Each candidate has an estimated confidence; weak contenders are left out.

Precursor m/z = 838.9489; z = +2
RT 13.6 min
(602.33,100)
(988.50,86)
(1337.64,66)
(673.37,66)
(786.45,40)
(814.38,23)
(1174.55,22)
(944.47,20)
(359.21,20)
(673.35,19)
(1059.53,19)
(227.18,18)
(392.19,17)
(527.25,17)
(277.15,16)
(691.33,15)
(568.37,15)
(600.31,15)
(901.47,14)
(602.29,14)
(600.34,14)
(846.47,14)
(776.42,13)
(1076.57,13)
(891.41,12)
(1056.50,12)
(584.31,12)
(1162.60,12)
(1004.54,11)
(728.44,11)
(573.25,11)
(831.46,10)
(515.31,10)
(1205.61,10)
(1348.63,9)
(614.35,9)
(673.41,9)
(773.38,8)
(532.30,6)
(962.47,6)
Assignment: LLIYDASDLASGVPSR
Reliability: 99%
Theoretical neutral mass: 1675.8781 Da
Intensity explained: 61%
Neutral mass: 1675.883 Da
Residues whose order the peaks leave open: G12-V13, P14-R16
Interpreted peaks: y3 (359.21), int(IYD) (392.19), y6-H2O (584.31), b5-H2O (600.34), y6 (602.33), y7 (673.37), b7 (776.42), y8 (786.45), y9 (901.47), y10 (988.50), b9 (1004.54), y11 (1059.53), b11 (1162.60), y12 (1174.55), y13 (1337.64)

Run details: The sample was digested using trypsin.